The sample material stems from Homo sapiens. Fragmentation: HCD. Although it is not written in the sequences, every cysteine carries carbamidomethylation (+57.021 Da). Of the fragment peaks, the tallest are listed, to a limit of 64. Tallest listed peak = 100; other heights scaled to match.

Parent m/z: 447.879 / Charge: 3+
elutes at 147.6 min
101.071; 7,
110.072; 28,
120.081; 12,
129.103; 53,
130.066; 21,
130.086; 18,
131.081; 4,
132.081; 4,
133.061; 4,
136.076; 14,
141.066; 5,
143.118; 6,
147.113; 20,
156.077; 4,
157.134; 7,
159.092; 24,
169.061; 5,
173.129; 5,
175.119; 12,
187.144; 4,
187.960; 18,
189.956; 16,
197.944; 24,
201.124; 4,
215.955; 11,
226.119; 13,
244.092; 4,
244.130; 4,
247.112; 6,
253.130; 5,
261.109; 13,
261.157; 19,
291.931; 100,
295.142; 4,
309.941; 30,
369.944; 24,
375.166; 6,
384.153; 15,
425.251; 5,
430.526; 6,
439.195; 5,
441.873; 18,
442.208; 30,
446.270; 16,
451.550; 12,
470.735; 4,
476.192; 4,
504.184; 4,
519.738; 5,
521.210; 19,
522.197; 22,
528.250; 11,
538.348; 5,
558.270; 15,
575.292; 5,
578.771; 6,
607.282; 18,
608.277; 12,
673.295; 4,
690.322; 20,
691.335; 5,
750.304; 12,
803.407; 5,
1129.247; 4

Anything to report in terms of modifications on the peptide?
No, nothing to report.

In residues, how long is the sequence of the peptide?
It contains 11 residues.

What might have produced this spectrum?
{"QGTDHIDQWNK": 0.99}

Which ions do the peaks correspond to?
[(101.071, "a1"), (110.072, "immonium H"), (129.103, "y1-H2O"), (130.086, "y1-NH3"), (131.081, "y2++"), (147.113, "y1"), (159.092, "immonium W"), (169.061, "b2-NH3"), (244.092, "internal DQ"), (244.130, "y2-NH3"), (261.109, "b5-H2O++"), (261.157, "y2"), (375.166, "b7-H2O++"), (384.153, "b4-H2O"), (439.195, "b8-H2O++"), (441.873, "precursor-H2O+++"), (442.208, "precursor-NH3+++"), (470.735, "y7++"), (519.738, "y8-NH3++"), (521.210, "b5-H2O"), (522.197, "b5-NH3"), (528.250, "y8++"), (558.270, "y4-NH3"), (575.292, "y4"), (578.771, "y9++"), (607.282, "y10++"), (673.295, "y5-NH3"), (690.322, "y5"), (750.304, "b7-NH3"), (803.407, "y6")]

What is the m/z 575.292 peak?
That's y4 at m/z 575.292, in other words the last 4 residues (QWNK), charge 1+.

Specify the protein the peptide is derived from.
Mitogen-activated protein kinase 9 (MAPK9, P45984), residues 226 to 236.

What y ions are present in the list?
y1, y2, y4, y5, y6, y7, y8, y9 and y10.